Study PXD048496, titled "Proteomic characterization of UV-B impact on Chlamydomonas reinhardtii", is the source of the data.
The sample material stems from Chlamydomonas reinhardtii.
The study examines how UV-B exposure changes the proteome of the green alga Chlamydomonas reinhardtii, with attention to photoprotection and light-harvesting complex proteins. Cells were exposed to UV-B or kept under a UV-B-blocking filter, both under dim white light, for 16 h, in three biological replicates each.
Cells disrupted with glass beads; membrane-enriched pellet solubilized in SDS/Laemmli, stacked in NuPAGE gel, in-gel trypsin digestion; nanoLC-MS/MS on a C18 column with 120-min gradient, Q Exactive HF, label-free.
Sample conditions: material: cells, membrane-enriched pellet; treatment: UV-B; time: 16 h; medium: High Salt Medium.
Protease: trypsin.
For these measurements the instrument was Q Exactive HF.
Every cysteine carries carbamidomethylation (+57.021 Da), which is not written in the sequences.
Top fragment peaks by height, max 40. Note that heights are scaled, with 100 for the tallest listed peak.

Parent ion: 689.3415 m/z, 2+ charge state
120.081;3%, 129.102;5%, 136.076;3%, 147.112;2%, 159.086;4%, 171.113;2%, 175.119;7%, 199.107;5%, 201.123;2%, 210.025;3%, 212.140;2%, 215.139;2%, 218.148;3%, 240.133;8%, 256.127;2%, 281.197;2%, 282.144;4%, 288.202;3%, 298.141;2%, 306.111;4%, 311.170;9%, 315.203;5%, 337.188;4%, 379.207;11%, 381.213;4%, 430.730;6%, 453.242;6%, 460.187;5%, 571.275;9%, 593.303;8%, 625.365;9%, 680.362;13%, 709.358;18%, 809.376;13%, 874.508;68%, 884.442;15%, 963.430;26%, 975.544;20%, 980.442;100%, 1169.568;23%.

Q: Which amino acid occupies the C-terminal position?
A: Arginine (R).

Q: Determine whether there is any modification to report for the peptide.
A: No modifications to list.

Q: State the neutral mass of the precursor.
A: Taking the proton mass 1.00728 off the m/z and then multiplying by 2 gives 1376.668 Da.

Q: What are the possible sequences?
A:
1. QVAVGNSEVDGFR: 99%

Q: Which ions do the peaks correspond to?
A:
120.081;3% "Imm-F", 129.102;5% "unassigned", 136.076;3% "unassigned", 147.112;2% "unassigned", 159.086;4% "unassigned", 171.113;2% "internal-VA", 175.119;7% "y1", 199.107;5% "unassigned", 201.123;2% "unassigned", 210.025;3% "unassigned", 212.140;2% "unassigned", 215.139;2% "unassigned", 218.148;3% "unassigned", 240.133;8% "unassigned", 256.127;2% "unassigned", 281.197;2% "unassigned", 282.144;4% "b3-NH3", 288.202;3% "unassigned", 298.141;2% "unassigned", 306.111;4% "unassigned", 311.170;9% "unassigned", 315.203;5% "unassigned", 337.188;4% "unassigned", 379.207;11% "y3", 381.213;4% "b4-NH3", 430.730;6% "unassigned", 453.242;6% "unassigned", 460.187;5% "unassigned", 571.275;9% "unassigned", 593.303;8% "y5", 625.365;9% "unassigned", 680.362;13% "unassigned", 709.358;18% "unassigned", 809.376;13% "y7", 874.508;68% "unassigned", 884.442;15% "b9", 963.430;26% "unassigned", 975.544;20% "unassigned", 980.442;100% "y9", 1169.568;23% "unassigned".

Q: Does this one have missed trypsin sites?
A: Zero missed sites.

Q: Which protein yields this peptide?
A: Translocase of chloroplast 34 homolog, chloroplastic (TOC34, A8HYJ1), residues 138 to 150 (not unique: other genes encoding it, 1).

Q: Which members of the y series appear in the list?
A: y1, y3, y5, y7 and y9.

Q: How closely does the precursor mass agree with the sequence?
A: Taking 689.3415 as the calculated m/z, the error equals 0.0 ppm.